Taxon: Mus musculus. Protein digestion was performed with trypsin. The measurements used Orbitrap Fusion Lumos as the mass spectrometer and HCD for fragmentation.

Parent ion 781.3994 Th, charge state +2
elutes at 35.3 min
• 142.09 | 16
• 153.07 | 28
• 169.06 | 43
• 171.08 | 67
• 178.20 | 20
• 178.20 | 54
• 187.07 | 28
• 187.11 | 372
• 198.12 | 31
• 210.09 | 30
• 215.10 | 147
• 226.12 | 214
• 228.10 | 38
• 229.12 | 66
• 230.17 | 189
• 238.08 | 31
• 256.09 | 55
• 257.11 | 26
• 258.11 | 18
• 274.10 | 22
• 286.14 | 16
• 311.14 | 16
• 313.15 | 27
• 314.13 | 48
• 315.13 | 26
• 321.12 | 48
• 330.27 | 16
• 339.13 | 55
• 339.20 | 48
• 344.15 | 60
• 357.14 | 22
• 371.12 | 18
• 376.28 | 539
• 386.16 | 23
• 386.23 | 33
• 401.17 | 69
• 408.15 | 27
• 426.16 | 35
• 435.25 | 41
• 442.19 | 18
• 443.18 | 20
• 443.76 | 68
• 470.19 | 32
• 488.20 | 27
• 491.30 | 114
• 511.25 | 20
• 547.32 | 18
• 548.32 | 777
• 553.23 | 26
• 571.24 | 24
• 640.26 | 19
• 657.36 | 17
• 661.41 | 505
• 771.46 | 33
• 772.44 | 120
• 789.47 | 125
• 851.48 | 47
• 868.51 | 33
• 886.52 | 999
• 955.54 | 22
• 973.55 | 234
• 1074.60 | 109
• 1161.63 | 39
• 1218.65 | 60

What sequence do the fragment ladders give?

The precursor ion at m/z 781.3994 carries charge 2+, so its neutral mass is 1560.784 Da.

From the C-terminus, the y series, with water plus one proton (19.018) as its origin:
y1 376.28: +357.26 = K(+229.16)
y2 491.30: +115.02 = D
y3 548.32: +57.02 = G
y4 661.41: +113.09 = L/I
y5 789.47: +128.06 = Q
y6 886.52: +97.05 = P
y7 973.55: +87.03 = S
y8 1074.60: +101.05 = T
y9 1161.63: +87.03 = S
y10 1218.65: +57.02 = G
Intact peptide (MH+) less the final y ion: 343.14 = an open gap

b ladder as read from the N-terminus, with a proton (1.007) as the base:
b2 215.10: +214.09 = possibly D + V
b3 344.15: +129.05 = E
b4 401.17: +57.02 = G
b5 488.20: +87.03 = S

That gives (214.09 Da)EGSTSPQLGDK[TMT6plex]; these steps do not settle the rest. L is written for L/I.

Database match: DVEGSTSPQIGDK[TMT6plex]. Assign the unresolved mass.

214.09: DV, 214.095 by calculation
Peptide mass: 1560.783 Da (calculated).

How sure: 0.99
Explained peaks: y1 = 376.28 | y2 = 491.30 | y3 = 548.32 | y4 = 661.41 | y5 = 789.47 | y6 = 886.52 | y6^2 = 443.76 | y7 = 973.55 | y8 = 1074.60 | y9 = 1161.63 | y10 = 1218.65 | b2 = 215.10 | b3 = 344.15 | b4 = 401.17 | b5 = 488.20 | y5-H2O = 771.46 | y5-NH3 = 772.44 | y6-H2O = 868.51 | y6-NH3^2 = 435.25 | y7-H2O = 955.54 | b5-H2O = 470.19 | b6-H2O = 571.24 | a2 = 187.11 | int EG-H2O = 169.06 | int EG = 187.07 | int PQ-CO = 198.12 | int PQ = 226.12 | int VE = 229.12 | int EGS-H2O = 256.09 | int EGS = 274.10 | int VEG = 286.14 | int SPQ = 313.15 | int PQI = 339.20 | int PQIGD = 511.25 | cleaved tag = 230.17